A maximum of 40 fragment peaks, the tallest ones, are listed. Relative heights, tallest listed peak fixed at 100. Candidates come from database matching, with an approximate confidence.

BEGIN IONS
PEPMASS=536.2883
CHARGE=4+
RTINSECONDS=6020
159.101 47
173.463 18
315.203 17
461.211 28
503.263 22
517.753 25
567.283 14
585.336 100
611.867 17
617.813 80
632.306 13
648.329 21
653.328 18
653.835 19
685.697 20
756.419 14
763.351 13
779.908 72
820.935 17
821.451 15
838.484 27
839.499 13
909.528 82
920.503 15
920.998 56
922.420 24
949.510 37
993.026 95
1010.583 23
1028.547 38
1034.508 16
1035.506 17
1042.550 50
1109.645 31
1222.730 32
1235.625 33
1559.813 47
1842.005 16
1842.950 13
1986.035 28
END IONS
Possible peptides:
1. AASGAPLRPATVLGTMEMGRR (99%)
Mods: none; Formula: C89H156N30O27S2; Monoisotopic mass: 2141.1198 Da; Bond coverage: 13 of 20; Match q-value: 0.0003; Taxon: Mus musculus
Peak assignments:
159.101 z1
315.203 z2
461.211 z8(2+)
503.263 z4
517.753 z9(2+)
567.283 z10(2+)
585.336 c7
611.867 c13(2+)
617.813 z11(2+)
632.306 z5
648.329 y5
653.328 z12(2+)
653.835 z12(2+) 13C
685.697 z20(3+)
756.419 c16(2+)
763.351 z6
779.908 z14(2+)
820.935 c17(2+)
838.484 c9
909.528 c10
920.503 z17(2+)
922.420 z8+H
993.026 c20(2+)
1010.583 c11
1034.508 z9
1035.506 z9+H
1109.645 c12
1222.730 c13
1235.625 z11+H
1559.813 z14+H

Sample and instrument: Sample source (organism): Mus musculus. Sample details: run type: fraction series; strain: C57BL/6; material: cerebellum; extract: synaptosome fraction; treatment: DSSO cross-linking; fraction: SCX fraction 18. The proteins were cleaved with trypsin. Setup: LTQ Orbitrap Elite, ETD.